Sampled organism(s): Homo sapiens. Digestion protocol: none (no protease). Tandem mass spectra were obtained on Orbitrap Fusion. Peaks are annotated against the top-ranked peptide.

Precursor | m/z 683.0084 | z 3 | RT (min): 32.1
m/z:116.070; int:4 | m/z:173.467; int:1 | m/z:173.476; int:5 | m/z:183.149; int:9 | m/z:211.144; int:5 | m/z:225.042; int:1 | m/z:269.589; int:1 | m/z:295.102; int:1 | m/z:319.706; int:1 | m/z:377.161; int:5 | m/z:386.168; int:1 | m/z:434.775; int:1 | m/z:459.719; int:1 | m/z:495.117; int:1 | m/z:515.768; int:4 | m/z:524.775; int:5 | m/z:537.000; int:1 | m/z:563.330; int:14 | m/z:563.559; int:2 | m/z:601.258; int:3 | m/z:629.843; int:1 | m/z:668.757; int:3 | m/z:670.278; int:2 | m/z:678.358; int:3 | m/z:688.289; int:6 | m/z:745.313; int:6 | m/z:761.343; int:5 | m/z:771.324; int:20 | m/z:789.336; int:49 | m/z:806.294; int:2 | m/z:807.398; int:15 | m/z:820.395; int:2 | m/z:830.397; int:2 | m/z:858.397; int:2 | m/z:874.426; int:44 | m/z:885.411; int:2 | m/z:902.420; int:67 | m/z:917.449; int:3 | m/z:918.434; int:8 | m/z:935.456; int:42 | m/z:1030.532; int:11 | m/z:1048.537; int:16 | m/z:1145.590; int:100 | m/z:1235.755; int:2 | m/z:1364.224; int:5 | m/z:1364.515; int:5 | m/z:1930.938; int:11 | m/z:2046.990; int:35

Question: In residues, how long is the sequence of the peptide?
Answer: 17 residues in total.

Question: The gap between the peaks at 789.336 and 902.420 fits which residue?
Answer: The gap is 113.084, which matches leucine or isoleucine (L/I), residue mass 113.084.

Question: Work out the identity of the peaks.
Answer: 116.07 = y1; 563.33 = y4; 678.36 = y5; 807.40 = y6; 935.46 = y7; 1048.54 = y8; 524.78 = y8(2+); 1145.59 = y9; 629.84 = y10(2+); 601.26 = b5; 688.29 = b6; 789.34 = b7; 902.42 = b8; 917.45 = y7-H2O; 918.43 = y7-NH3; 459.72 = y7-NH3(2+); 1030.53 = y8-H2O; 515.77 = y8-H2O(2+); 670.28 = b6-H2O; 771.32 = b7-H2O; 386.17 = b7-H2O(2+); 761.34 = a7; 874.43 = a8; 183.15 = internal IP-CO; 211.14 = internal IP

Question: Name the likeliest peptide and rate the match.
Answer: REEEGSTIPIQEDYRKP, probability 0.99

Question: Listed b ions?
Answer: b5, b6, b7 and b8.

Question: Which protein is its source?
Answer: CD27 antigen (CD27, P26842), residues 238 to 254.

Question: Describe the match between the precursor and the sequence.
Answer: theoretical_mz=683.0079; error=+0.8 ppm.

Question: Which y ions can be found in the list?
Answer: y1, y4, y5, y6, y7, y8, y9 and y10.